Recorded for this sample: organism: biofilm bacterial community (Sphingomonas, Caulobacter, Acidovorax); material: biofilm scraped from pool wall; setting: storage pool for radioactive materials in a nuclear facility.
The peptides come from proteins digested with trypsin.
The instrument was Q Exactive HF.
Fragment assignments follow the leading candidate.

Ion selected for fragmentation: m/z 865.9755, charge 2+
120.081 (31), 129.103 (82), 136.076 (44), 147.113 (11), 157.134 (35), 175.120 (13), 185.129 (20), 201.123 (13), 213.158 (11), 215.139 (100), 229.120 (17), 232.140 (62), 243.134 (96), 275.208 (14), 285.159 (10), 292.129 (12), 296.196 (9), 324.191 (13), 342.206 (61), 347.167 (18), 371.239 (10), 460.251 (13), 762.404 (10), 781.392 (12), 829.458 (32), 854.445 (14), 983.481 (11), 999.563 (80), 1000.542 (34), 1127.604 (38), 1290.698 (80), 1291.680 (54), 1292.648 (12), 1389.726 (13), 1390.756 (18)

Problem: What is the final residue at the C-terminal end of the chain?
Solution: Arginine (R).

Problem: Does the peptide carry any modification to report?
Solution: Modifications to report: none.

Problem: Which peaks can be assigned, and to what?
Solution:
- 175.120: y1 +R
- 232.140: y2 +G
- 347.167: y3 +D
- 460.251: y4 +L
- 829.458: y8
- 999.563: y10 +GL
- 1127.604: y11 +Q
- 1290.698: y12 +Y
- 1389.726: y13 +V
- 243.134: b2 +EL
- 342.206: b3 +V
- 324.191: b3-H2O
- 215.139: a2
- 157.134: AL-CO internal
- 185.129: AL internal
- 201.123: LD-CO internal
- 213.158: LV internal
- 229.120: LD internal
- 292.129: YQ internal
- 136.076: immonium Y

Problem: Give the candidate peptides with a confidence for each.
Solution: ELVVYQGLNAALLDGR 0.99

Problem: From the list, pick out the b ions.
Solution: b2 and b3.

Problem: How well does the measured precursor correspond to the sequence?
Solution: The calculated m/z equals 865.9754; accordingly, the error equals +0.1 ppm.

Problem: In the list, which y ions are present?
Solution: y1, y2, y3, y4, y8, y10, y11, y12 and y13.